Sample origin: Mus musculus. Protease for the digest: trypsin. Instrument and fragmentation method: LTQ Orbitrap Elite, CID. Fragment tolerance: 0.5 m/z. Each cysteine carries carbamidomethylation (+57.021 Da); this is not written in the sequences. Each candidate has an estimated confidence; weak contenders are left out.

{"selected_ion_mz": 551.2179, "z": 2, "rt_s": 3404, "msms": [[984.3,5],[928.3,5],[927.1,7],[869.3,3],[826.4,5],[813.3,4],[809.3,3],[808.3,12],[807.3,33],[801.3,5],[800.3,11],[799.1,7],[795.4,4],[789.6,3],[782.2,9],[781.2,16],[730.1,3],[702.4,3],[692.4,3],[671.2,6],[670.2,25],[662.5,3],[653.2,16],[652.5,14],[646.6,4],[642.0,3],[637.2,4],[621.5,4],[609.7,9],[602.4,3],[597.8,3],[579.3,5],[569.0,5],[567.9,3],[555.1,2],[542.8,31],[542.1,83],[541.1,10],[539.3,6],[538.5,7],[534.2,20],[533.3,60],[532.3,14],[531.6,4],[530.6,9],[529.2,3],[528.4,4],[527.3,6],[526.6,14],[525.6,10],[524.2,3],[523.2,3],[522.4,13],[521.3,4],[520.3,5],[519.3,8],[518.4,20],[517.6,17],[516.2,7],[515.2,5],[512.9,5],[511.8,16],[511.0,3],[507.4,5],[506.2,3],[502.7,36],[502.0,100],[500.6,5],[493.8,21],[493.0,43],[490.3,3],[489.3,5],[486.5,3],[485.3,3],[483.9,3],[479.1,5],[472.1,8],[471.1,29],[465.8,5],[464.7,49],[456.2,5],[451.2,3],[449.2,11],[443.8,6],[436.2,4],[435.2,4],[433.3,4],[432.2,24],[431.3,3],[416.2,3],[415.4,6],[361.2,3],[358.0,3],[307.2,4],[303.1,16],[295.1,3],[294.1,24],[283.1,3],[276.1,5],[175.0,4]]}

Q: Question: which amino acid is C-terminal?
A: Arginine, written R.

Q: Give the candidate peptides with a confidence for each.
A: {"[+42.0106]-MDS[+79.9663]LTEQR": 0.99}

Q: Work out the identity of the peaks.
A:
ion	m/z
precursor-H3PO4(2+)	502.0
precursor-H2O(2+)	542.1
y4	533.3
y7(2+)	464.7
b4-H3PO4	471.1
b5	670.2
y3	432.2
y4 13C	534.2
b6-H2O	781.2
y2	303.1
b6-H2O 13C	782.2
b4-H3PO4 13C	472.1
b6	799.1
b5 13C	671.2
b4	569.0
y4-H2O	515.2
y6	813.3
y1	175.0
y6-H2O	795.4
y3 13C	433.3
b3-H3PO4	358.0

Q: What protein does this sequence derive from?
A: Uncharacterized protein (A0ABJ3HKJ8), residues 1 to 8.

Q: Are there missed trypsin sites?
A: No.

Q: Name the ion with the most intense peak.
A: The annotation at m/z 502.0 is precursor-H3PO4(2+), which stands for the whole peptide after loss of phosphoric acid.

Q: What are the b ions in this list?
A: b4, b5 and b6.